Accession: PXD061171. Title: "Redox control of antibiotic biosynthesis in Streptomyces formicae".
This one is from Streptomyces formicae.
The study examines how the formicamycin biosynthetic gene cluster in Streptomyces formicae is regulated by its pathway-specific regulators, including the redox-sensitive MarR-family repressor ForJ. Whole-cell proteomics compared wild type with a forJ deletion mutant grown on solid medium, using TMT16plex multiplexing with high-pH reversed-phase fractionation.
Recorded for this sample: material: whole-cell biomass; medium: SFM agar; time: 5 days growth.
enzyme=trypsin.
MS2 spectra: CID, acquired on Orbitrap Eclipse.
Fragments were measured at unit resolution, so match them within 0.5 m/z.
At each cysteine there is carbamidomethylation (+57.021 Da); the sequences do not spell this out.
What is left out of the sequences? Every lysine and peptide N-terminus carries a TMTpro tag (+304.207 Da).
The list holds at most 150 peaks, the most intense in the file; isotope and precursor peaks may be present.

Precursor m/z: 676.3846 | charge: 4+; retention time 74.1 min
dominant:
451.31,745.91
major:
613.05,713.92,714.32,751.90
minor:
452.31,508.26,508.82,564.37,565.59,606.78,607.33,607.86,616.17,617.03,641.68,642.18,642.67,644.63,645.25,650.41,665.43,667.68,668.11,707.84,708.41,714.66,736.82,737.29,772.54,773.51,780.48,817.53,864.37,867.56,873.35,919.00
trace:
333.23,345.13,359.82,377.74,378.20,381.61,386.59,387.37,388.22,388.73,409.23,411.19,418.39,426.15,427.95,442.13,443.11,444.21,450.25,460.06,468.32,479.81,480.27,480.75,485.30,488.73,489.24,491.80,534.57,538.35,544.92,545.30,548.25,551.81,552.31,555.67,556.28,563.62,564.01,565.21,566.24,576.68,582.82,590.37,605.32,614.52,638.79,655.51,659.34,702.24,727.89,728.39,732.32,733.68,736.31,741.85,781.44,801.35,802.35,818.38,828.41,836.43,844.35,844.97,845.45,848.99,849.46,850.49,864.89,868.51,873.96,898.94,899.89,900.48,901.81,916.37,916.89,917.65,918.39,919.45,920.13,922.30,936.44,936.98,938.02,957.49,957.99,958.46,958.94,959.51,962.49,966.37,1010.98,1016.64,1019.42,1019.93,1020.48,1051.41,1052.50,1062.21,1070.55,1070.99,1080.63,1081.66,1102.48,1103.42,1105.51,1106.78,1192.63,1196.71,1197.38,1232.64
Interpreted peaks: 451.31 [y1] | 564.37 [y2] | 772.54 [b5] | 736.82 [y8^2] | 707.84 [y7^2] | 665.43 [y3] | 607.33 [b9-H2O^2] | 452.31 [y1 iso1] | 773.51 [b5 iso1] | 644.63 [y12^3 or b10^2] | 650.41 [y6^2] | 867.56 [y5] | 780.48 [y4] | 958.46 [b6] | 781.44 [y4 iso1] | 418.39 [b1] | 565.21 [y2 iso1] | 868.51 [y5 iso1]
Best hit: IGPTVWGSEGDKSDTIK [0.99]
Modifications: only the fixed ones | Precursor error: -0.6 ppm | Explained intensity: 26% | Bond coverage: 11 of 16 | Protein's organism: Streptomyces formicae | Measured neutral mass: 2701.509 Da | Residues the ladder does not order: G2-V5, G7-E9